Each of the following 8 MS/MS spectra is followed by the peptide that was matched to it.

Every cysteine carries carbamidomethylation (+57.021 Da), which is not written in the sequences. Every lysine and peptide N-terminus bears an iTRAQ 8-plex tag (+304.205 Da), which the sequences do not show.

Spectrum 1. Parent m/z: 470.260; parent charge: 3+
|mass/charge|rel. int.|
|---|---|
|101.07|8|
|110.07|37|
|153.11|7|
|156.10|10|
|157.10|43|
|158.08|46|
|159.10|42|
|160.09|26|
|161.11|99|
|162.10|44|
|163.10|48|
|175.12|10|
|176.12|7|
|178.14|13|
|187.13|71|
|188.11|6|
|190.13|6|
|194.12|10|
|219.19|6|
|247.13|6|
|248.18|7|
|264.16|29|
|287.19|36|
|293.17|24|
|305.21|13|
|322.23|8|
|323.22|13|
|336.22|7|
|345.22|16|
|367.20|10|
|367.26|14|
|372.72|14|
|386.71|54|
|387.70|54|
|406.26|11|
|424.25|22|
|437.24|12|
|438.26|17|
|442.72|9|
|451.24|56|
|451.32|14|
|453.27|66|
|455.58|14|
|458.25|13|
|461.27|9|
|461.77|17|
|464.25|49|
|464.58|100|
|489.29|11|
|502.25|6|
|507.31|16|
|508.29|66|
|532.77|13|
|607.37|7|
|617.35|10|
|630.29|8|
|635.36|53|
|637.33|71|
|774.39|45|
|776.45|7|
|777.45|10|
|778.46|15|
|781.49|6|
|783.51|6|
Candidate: TTQHEYLGR
How sure: good
Peak labels: y1 (175.12), y3 (345.22), y4 (508.29), y5 (637.33), y6 (774.39), y6^2 (387.70), y8^2 (502.25), b1 (406.26), b2 (507.31), b3 (635.36), b4^2 (386.71), b5^2 (451.24), b6^2 (532.77), b2-H2O (489.29), b3-H2O (617.35), b5-NH3^2 (442.72), a3 (607.37), p-H2O^3 (464.25), p-NH3^3 (464.58), Imm-Q (101.07), Imm-H (110.07), tag ion (305.21)

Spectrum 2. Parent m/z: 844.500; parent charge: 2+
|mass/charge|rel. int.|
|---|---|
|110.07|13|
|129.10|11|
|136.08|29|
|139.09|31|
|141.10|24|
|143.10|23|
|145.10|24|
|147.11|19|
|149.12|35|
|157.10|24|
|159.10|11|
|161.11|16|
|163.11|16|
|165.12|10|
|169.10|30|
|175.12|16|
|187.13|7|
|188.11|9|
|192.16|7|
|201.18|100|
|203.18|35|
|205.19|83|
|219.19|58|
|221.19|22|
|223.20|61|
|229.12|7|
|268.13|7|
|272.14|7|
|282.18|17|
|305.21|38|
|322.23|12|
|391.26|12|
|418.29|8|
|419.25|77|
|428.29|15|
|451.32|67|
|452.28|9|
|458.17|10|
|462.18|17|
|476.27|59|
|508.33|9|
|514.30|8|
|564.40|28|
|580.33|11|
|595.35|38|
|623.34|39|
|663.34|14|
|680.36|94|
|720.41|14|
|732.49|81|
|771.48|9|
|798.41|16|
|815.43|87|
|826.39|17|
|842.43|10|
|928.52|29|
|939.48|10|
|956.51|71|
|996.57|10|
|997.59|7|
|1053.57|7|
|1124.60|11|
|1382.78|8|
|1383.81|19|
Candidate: NGFGYLPALK
How sure: firm
Peak labels: y1 (451.32), y2 (564.40), y4 (732.49), b1 (419.25), b2 (476.27), b3 (623.34), b4 (680.36), b6 (956.51), b7 (1053.57), b8 (1124.60), b4-NH3 (663.34), b5-NH3 (826.39), b6-NH3 (939.48), a1 (391.26), a3 (595.35), a6 (928.52), LPA internal (282.18), Imm-Y (136.08), tag ion (305.21)

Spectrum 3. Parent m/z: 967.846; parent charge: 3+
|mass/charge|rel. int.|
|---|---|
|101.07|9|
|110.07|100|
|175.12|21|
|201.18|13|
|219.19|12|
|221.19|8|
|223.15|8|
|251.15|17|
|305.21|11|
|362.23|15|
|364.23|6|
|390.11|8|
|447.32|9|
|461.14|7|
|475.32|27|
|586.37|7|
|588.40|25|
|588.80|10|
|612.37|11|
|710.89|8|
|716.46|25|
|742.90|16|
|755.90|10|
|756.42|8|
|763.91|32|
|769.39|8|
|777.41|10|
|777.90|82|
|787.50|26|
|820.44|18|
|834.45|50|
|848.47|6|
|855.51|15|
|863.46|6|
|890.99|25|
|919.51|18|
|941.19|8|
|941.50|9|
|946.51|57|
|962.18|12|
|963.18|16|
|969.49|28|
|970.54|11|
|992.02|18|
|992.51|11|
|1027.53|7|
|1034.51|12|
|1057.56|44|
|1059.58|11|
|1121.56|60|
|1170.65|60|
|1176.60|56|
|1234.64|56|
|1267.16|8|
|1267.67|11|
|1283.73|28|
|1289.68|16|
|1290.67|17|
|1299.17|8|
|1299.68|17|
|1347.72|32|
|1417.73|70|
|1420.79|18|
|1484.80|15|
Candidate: GLLQACGGDLQHLISDAATM(+15.99)QLIR
How sure: firm
Peak labels: y1 (175.12), y6 (777.41), y7 (848.47), y8 (919.51), y9 (1034.51), y10 (1121.56), y11 (1234.64), y12 (1347.72), y13 (1484.80), y13^2 (742.90), y15^2 (863.46), b1 (362.23), b2 (475.32), b3 (588.40), b4 (716.46), b5 (787.50), b9 (1176.60), b10 (1289.68), b11 (1417.73), b12^2 (777.90), b13^2 (834.45), b14^2 (890.99), b16^2 (992.02), b17^2 (1027.53), y8-CH4SO (855.51), y10-CH4SO (1057.56), y11-CH4SO (1170.65), y12-CH4SO (1283.73), y13-CH4SO (1420.79), y13-CH4SO^2 (710.89), y18-NH3^2 (969.49), b12-NH3^2 (769.39), b22-NH3^2 (1299.17), a2 (447.32), p-CH4SO^3 (946.51), p-NH3^3 (962.18), HL-CO internal (223.15), HL internal (251.15), HLI internal (364.23), CGGD internal (390.11), Imm-Q (101.07), Imm-H (110.07), tag ion (305.21), b10 13C (1290.67), b22-NH3^2 13C (1299.68)

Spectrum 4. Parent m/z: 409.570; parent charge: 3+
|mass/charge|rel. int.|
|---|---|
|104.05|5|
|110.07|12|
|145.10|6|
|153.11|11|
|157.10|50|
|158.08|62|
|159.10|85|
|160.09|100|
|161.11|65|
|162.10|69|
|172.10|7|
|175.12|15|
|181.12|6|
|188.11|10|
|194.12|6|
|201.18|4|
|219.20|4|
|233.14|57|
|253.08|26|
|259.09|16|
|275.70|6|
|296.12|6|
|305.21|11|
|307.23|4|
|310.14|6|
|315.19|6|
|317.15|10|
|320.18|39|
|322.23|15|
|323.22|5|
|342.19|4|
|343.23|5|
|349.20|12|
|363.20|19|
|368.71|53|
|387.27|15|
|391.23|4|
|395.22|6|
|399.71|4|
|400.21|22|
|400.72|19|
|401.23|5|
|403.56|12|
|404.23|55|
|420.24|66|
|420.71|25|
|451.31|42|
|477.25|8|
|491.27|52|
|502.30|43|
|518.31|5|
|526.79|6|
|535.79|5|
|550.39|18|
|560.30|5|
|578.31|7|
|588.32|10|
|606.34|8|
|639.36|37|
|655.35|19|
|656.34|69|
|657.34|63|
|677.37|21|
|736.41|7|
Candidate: DAPHDLVR
How sure: good
Peak labels: y1 (175.12), y3 (387.27), y4 (502.30), y5 (639.36), y5^2 (320.18), y6 (736.41), y6^2 (368.71), y7^2 (404.23), b1 (420.24), b2 (491.27), b3 (588.32), b4^2 (363.20), b5^2 (420.71), b6^2 (477.25), b7^2 (526.79), y7-H2O^2 (395.22), p-H2O^3 (403.56), Imm-H (110.07)

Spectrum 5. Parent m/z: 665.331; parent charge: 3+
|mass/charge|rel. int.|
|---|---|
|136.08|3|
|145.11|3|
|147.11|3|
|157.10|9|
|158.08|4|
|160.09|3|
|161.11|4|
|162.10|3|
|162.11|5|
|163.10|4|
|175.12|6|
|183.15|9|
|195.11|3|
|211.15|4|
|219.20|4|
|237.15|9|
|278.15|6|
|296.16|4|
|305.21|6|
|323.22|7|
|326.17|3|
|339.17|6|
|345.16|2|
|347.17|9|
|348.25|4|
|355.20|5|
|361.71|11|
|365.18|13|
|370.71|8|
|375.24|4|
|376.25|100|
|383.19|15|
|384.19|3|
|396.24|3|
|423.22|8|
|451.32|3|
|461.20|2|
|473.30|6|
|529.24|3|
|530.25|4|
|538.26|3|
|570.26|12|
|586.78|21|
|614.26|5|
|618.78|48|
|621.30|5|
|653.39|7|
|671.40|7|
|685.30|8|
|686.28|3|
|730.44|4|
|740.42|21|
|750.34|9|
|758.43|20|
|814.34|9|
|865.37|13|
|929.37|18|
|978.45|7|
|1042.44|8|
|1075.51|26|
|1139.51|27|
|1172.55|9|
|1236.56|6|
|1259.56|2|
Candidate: APPTSPPIDEAYM(+15.99)ER
How sure: firm
Peak labels: y1 (175.12), y4 (614.26), y5 (685.30), y6 (814.34), y7 (929.37), y8 (1042.44), y9 (1139.51), y9^2 (570.26), y10 (1236.56), y10^2 (618.78), b1 (376.25), b2 (473.30), b4 (671.40), b5 (758.43), y5-CH4SO (621.30), y6-CH4SO (750.34), y7-CH4SO (865.37), y8-CH4SO (978.45), y9-CH4SO (1075.51), y9-CH4SO^2 (538.26), y10-CH4SO (1172.55), y10-CH4SO^2 (586.78), b4-H2O (653.39), b5-H2O (740.42), a1 (348.25), a5 (730.44), PI-CO internal (183.15), PP internal (195.11), PI internal (211.15), PPT-H2O internal (278.15), PPT internal (296.16), PID internal (326.17), PPTS internal (383.19), PPID internal (423.22), Imm-Y (136.08), tag ion (305.21)

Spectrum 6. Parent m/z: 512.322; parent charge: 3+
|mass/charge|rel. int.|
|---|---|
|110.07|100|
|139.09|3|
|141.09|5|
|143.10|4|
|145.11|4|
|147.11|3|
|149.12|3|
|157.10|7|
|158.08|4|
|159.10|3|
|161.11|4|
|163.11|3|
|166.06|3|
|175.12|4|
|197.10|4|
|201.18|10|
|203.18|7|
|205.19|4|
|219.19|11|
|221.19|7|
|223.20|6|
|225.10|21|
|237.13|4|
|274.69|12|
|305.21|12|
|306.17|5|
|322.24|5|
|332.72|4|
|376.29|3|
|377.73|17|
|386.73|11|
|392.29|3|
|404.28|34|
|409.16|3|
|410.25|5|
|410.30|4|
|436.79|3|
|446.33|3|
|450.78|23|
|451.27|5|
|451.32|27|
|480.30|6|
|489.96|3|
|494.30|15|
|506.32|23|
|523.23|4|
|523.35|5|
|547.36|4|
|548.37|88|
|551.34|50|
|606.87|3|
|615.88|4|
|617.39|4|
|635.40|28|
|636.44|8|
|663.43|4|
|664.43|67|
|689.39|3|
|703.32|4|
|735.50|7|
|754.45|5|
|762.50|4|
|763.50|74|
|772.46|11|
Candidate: VFLVHSPK
How sure: firm
Peak labels: y1 (451.32), y2 (548.37), y2^2 (274.69), y3 (635.40), y4 (772.46), y4^2 (386.73), b1 (404.28), b2 (551.34), b3 (664.43), b4 (763.50), b5^2 (450.78), b6^2 (494.30), y3-H2O (617.39), y4-H2O (754.45), y4-H2O^2 (377.73), a1 (376.29), a2 (523.35), a3 (636.44), a4 (735.50), p-H2O^3 (506.32), HS-CO internal (197.10), HS internal (225.10), VH internal (237.13), Imm-H (110.07), tag ion (305.21)

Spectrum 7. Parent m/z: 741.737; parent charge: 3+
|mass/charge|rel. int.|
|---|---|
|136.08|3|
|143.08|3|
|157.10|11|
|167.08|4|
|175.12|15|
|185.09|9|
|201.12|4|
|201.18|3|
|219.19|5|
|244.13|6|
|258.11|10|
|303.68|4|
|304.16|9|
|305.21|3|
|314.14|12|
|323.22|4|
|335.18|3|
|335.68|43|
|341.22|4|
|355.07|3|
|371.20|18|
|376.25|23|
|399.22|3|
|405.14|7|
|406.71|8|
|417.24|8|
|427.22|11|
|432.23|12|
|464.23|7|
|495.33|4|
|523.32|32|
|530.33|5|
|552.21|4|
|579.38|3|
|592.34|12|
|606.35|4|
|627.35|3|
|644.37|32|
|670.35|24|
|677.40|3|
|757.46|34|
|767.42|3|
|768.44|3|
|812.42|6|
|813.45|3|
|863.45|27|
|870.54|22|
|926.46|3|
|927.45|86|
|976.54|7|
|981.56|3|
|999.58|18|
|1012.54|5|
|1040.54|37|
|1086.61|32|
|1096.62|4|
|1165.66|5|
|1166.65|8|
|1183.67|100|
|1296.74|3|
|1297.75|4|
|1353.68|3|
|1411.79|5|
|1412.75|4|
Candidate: AFM(+15.99)AADLPSELINLLER
How sure: firm
Peak labels: y1 (175.12), y2 (304.16), y3 (417.24), y4 (530.33), y5 (644.37), y6 (757.46), y7 (870.54), y8 (999.58), y9 (1086.61), y10 (1183.67), y10^2 (592.34), y11 (1296.74), y12 (1411.79), b1 (376.25), b2 (523.32), b3 (670.35), b5 (812.42), b6 (927.45), b7 (1040.54), b10 (1353.68), y5-NH3 (627.35), y8-H2O (981.56), y10-H2O (1165.66), y10-NH3 (1166.65), b3-CH4SO (606.35), b4-CH4SO (677.40), b6-CH4SO (863.45), b7-CH4SO (976.54), a2 (495.33), a7 (1012.54), AA internal (143.08), PS-CO internal (157.10), PS-H2O internal (167.08), PS internal (185.09), AAD internal (258.11), PSE internal (314.14), LIN internal (341.22), M(+15.99)AAD internal (405.14), LPSE internal (427.22), tag ion (305.21), y11 13C (1297.75)

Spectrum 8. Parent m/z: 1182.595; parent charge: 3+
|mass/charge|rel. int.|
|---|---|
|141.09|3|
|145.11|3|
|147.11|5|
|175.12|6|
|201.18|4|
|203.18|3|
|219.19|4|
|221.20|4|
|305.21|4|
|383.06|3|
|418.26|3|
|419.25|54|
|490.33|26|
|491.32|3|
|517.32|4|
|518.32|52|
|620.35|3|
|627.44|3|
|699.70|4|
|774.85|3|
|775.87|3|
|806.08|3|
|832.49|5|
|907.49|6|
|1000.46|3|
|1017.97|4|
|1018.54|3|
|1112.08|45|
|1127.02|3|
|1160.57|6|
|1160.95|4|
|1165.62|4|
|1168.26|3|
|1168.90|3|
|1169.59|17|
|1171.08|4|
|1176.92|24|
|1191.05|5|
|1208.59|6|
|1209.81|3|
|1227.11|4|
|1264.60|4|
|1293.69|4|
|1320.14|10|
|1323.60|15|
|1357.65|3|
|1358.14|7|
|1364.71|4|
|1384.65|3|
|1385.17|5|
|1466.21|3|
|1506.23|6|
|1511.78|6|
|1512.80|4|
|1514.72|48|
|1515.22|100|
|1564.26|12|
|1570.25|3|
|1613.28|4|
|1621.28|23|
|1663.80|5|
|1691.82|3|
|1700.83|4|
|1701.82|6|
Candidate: NVPYEWDDARLNQEFAQFGEVLSATVSR
How sure: firm
Peak labels: y1 (175.12), y8 (832.49), y10 (1018.54), y11 (1165.62), y12 (1293.69), y13 (1364.71), y14 (1511.78), y20^2 (1112.08), y21^2 (1169.59), y22^2 (1227.11), y23^2 (1320.14), y24^2 (1384.65), y25^2 (1466.21), y26^2 (1514.72), y27^2 (1564.26), b1 (419.25), b2 (518.32), b5 (907.49), b7 (1208.59), b8 (1323.60), b10^2 (775.87), b18^2 (1264.60), b20^2 (1357.65), y21-H2O^2 (1160.57), y26-NH3^2 (1506.23), a2 (490.33), p-NH3^3 (1176.92), b20^2 13C (1358.14), y26^2 13C (1515.22)

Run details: The sample was sourced from Phaeodactylum tricornutum. The proteins had been digested by trypsin. Data acquired on LTQ Orbitrap Velos.